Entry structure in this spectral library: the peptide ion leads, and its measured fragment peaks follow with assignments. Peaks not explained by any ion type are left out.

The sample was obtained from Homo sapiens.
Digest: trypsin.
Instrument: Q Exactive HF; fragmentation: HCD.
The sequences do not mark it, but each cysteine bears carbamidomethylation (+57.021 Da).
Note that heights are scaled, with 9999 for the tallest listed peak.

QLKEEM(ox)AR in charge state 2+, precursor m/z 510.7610
175.119[1077] (y1)
214.155[1611] (a2)
224.139[3661] (b2-H2O)
329.193[976] (y3-CH4SO)
390.190[1320] (y6(2+))
393.191[1095] (y3)
458.232[1235] (y4-CH4SO)
501.755[9999] (parent-H2O(2+))
502.248[7886] (parent-NH3(2+))
522.235[1185] (y4)
587.276[1953] (y5-CH4SO)
651.273[3504] (y5)
715.370[3938] (y6-CH4SO)
779.362[3778] (y6)
How sure: 99%